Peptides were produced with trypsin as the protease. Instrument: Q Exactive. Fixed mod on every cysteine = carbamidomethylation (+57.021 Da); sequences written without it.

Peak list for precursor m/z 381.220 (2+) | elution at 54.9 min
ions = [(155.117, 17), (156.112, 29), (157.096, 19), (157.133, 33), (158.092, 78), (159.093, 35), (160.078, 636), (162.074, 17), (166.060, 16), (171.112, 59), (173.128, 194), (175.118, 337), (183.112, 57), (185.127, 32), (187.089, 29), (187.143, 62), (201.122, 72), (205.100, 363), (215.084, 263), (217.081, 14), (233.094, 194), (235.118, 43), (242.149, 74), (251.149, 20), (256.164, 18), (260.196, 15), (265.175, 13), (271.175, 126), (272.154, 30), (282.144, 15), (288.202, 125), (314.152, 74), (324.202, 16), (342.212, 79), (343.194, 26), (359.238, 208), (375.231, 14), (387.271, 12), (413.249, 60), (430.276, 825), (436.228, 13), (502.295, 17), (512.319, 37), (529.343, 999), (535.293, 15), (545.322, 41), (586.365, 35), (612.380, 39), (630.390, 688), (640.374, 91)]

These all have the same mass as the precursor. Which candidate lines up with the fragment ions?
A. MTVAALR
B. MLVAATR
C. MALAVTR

A, namely MTVAALR. b and y ions with a match: 8 for A, 2 for B and 3 for C.

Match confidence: confident
Assignments: 175.118 [y1], 288.202 [y2], 359.238 [y3], 430.276 [y4], 529.343 [y5], 265.175 [y5++], 630.390 [y6], 233.094 [b2], 158.092 [y1-NH3], 271.175 [y2-NH3], 342.212 [y3-NH3], 413.249 [y4-NH3], 512.319 [y5-NH3], 612.380 [y6-H2O], 215.084 [b2-H2O], 314.152 [b3-H2O], 205.100 [a2], 157.133 [int. AL-CO], 171.112 [int. VA], 173.128 [int. TV-CO], 183.112 [int. TV-H2O], 185.127 [int. AL], 201.122 [int. TV], 242.149 [int. VAA], 256.164 [int. AAL], 343.194 [int. TVAA]